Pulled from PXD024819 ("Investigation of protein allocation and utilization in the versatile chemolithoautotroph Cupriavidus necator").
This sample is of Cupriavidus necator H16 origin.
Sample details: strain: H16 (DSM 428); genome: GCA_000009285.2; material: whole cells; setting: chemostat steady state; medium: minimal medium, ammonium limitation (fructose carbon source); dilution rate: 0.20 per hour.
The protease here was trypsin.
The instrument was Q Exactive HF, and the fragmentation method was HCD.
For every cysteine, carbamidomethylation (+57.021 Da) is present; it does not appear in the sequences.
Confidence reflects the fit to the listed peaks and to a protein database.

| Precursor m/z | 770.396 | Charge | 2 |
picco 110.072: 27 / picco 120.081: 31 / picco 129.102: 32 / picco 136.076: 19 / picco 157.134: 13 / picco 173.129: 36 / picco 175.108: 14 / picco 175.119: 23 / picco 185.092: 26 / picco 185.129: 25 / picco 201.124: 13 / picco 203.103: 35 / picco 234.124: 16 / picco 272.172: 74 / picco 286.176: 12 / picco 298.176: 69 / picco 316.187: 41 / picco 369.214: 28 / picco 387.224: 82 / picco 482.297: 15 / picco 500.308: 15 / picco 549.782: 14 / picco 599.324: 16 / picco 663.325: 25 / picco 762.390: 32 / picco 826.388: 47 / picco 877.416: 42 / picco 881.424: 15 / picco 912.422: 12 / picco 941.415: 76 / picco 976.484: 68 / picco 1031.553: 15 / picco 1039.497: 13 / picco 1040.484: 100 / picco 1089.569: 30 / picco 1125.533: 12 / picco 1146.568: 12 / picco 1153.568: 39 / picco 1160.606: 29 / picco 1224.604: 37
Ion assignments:
175.119: y1 +R
663.325: y6
826.388: y7 +Y
941.415: y8 +D
1040.484: y9 +V
1153.568: y10 +I
1224.604: y11 +A
203.103: b2 +TT
316.187: b3 +I
387.224: b4 +A
500.308: b5 +I
599.324: y6-CH4SO
762.390: y7-CH4SO
877.416: y8-CH4SO
976.484: y9-CH4SO
1089.569: y10-CH4SO
1160.606: y11-CH4SO
185.092: b2-H2O
298.176: b3-H2O
369.214: b4-H2O
482.297: b5-H2O
175.108: a2
157.134: internal-IA-CO
185.129: internal-IA
286.176: internal-TIA
136.076: Y immonium
Leading candidate: TTIAIVDYGM[Oxidation]GNLR
How sure: 99%
Formula: C66H110N18O22S | Monoisotopic mass: 1538.7763 Da | Share of listed intensity explained: 75% | Protein match: Imidazole glycerol phosphate synthase subunit HisH (hisH, A0AAE6DHJ5) | Taxon: Cupriavidus necator | Order not fixed by the main ion series: G9-L13